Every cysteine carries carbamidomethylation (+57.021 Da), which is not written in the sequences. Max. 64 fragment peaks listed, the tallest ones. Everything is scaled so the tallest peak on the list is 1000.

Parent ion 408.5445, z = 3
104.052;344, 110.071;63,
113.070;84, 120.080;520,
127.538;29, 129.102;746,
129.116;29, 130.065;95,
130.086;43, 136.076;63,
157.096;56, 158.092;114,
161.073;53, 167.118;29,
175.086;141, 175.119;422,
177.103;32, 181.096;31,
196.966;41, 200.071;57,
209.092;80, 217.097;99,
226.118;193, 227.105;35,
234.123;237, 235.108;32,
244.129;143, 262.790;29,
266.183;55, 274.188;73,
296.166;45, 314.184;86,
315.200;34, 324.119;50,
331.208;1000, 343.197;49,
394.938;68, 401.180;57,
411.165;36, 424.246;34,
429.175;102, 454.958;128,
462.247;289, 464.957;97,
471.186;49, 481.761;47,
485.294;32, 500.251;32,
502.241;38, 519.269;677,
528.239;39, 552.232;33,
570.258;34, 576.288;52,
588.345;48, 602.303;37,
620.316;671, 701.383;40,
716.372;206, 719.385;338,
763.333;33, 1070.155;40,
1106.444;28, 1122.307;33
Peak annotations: 175.12 (y1 +R) | 274.19 (y2 +V) | 331.21 (y3 +G) | 462.25 (y4 +M) | 519.27 (y5 +G) | 620.32 (y6 +T) | 719.39 (y7 +V) | 424.25 (y8++ +K) | 481.76 (y9++ +D) | 158.09 (y1-NH3) | 314.18 (y3-NH3) | 502.24 (y5-NH3) | 602.30 (y6-H2O) | 234.12 (a2) | 129.10 (internal GV-CO) | 157.10 (internal GV) | 244.13 (internal DK) | 343.20 (internal DKV) | 104.05 (immonium M) | 120.08 (immonium F)
Call: NFDKVTGMGVR
Assignment confidence: 99%
PTMs: none | Chemical formula: C52H86N16O16S | Calculated monoisotopic mass: 1222.6128 Da | Precursor mass error: -1.0 ppm | Cleavages seen: 9 of 10 | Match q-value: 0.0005 | Source protein: Caspase-7 (CASP7, P55210) | Protein's organism: Homo sapiens

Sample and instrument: The sample was prepared from Homo sapiens. Peptides were produced with trypsin as the protease. Tandem mass spectra were obtained on LTQ Orbitrap Velos by means of HCD fragmentation.